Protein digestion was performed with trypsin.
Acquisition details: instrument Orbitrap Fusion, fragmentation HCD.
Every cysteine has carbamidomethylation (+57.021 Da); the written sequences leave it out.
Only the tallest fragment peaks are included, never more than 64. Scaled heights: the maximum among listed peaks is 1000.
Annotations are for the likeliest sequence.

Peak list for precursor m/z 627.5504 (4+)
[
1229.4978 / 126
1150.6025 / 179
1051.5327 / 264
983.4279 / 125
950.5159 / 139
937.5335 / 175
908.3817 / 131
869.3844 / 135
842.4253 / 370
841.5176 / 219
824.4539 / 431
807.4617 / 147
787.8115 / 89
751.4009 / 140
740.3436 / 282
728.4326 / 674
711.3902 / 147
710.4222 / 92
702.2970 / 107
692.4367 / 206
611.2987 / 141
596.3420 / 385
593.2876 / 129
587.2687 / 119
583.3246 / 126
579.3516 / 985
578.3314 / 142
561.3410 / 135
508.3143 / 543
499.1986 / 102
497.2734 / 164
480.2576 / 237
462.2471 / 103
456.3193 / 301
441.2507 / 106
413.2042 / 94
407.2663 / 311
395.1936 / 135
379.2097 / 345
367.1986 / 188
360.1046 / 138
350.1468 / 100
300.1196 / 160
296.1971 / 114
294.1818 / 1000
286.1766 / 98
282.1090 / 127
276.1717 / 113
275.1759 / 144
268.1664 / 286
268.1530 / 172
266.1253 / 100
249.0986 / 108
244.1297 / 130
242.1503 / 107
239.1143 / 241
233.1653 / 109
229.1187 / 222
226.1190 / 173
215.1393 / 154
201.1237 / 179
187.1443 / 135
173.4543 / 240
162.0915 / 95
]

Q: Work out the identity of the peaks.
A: y2 +FK at 294.1818; y3 +L at 407.2663; y4 +T at 508.3143; y5 +A at 579.3516; y6 +I at 692.4367; y7 +D at 807.4617; y9 +DE at 1051.5327; y10 +V at 1150.6025; b2 +IQ at 242.1503; b3 +H at 379.2097; b4 +T at 480.2576; b5 +M at 611.2987; b6 +E at 740.3436; b7 +E at 869.3844; b8 +N at 983.4279; b10 +MD at 1229.4978; b15^2 at 908.3817; y2-H2O at 276.1717; y5-H2O at 561.3410; b4-H2O at 462.2471; b5-H2O at 593.2876; int TL-CO at 187.1443; int DI-CO at 201.1237; int TL at 215.1393; int DI at 229.1187; int HT at 239.1143; int DK at 244.1297; int QH at 266.1253; int IAT-H2O at 268.1664; int IAT at 286.1766; int DED at 360.1046; int HTME at 499.1986

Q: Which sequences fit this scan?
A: IQHTMEENMDKVDEDIATLFK
Estimated probability: 0.99
Lower-ranked matches: none found

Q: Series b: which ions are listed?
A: b2, b3, b4, b5, b6, b7, b8, b10 and b15.

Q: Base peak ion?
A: You are looking at y2 at m/z 294.1818, which corresponds to the last 2 residues (FK), charge 1+.